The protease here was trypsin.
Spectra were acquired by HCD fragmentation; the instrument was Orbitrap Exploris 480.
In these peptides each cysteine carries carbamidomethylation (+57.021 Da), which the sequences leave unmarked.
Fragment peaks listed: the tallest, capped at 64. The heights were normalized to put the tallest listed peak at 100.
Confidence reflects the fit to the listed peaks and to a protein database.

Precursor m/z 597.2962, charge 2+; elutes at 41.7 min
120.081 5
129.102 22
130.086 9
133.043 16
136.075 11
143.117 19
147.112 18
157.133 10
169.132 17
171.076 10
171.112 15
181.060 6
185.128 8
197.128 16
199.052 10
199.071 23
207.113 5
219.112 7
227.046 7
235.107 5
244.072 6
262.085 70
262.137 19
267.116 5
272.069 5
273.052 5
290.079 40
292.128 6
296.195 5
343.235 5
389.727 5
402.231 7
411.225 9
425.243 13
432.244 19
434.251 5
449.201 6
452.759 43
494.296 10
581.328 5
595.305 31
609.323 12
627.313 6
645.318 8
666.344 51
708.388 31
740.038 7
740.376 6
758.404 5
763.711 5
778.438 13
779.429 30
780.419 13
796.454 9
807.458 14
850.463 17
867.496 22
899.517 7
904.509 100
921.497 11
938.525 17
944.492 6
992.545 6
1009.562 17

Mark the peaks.
147.11 (y1), 494.30 (y4), 609.32 (y5), 708.39 (y6), 807.46 (y7), 904.51 (y8), 452.76 (y8(2+)), 290.08 (b2), 129.10 (y1-H2O), 130.09 (y1-NH3), 272.07 (b2-H2O), 133.04 (a1), 262.09 (a2), 296.20 (int PVV), 411.23 (int PVVD), 449.20 (int VDSF), 645.32 (int PVVDSF), 120.08 (immonium F)

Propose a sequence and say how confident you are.
- CEPVVDSFIK (confident)

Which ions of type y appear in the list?
y1, y4, y5, y6, y7 and y8.

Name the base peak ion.
The ion y8 accounts for m/z 904.509: the last 8 residues (PVVDSFIK), charge 1+.